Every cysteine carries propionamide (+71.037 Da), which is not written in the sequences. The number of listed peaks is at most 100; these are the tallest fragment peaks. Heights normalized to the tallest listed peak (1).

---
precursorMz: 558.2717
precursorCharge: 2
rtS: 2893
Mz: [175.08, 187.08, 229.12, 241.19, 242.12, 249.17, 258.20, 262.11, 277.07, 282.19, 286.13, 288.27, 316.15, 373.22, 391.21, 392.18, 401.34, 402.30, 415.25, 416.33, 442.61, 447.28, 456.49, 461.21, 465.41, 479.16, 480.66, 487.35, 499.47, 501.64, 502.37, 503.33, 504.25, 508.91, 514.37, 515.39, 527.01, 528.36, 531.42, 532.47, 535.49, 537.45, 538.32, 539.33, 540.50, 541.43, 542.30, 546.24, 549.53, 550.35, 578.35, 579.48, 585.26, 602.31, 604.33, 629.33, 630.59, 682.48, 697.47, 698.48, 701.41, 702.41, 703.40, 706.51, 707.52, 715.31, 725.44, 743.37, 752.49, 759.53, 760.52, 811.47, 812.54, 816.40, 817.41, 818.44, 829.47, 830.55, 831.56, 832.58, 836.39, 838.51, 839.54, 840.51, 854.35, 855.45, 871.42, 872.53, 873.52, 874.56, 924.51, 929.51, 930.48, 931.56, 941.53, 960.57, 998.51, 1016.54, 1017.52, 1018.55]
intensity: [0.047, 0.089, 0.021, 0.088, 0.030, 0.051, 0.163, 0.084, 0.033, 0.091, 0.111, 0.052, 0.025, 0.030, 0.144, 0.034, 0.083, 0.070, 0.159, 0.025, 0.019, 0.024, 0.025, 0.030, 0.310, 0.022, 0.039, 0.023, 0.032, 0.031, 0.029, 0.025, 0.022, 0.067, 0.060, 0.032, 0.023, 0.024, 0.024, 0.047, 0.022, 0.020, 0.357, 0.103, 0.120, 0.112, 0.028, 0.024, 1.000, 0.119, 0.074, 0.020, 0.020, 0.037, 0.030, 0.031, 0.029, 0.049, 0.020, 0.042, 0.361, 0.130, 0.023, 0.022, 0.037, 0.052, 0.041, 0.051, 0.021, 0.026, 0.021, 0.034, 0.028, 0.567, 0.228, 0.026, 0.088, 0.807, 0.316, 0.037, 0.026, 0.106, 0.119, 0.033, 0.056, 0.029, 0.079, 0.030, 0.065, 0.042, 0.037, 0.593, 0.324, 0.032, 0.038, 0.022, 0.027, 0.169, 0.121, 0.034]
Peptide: VSLDYFESR (99%)
Modifications: none
Chemical formula: C50H74N12O17
Monoisotopic mass: 1114.5295 Da
Error: -0.6 ppm
Explained intensity: 56%
Backbone bonds with an ion: 8 of 8
Precursor neutral mass: 1114.529 Da
Order taken from the database: none
Marked peaks: {"175.08": "y1", "187.08": "b2", "262.11": "y2", "282.19": "b3-H2O", "373.22": "y3-H2O", "391.21": "y3", "392.18": "y3 isotope", "415.25": "b4", "416.33": "b4 isotope", "465.41": "y7++", "538.32": "y4", "539.33": "y4 isotope", "549.53": "precursor-H2O++", "578.35": "b5", "579.48": "b5 isotope", "701.41": "y5", "702.41": "y5 isotope", "725.44": "b6", "816.40": "y6", "817.41": "y6 isotope", "836.39": "b7-H2O", "854.35": "b7", "855.45": "b7 isotope", "929.51": "y7", "930.48": "y7 isotope", "941.53": "b8", "998.51": "y8-H2O", "1016.54": "y8", "1017.52": "y8 isotope"}

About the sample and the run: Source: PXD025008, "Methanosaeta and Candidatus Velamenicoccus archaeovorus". The sample: run type: fraction series; organism: Methanosaeta and Candidatus Velamenicoccus archaeovorus (enrichment culture); material: cells; medium: methanogenic medium with limonene as carbon source; extract: 10 000 S pellet (10kS cells); fraction: gel slice 02. Proteins were subjected to digestion with trypsin. MS2 spectra: CID, acquired on LTQ Orbitrap Velos. MS2 resolution: low (0.5 m/z tolerance).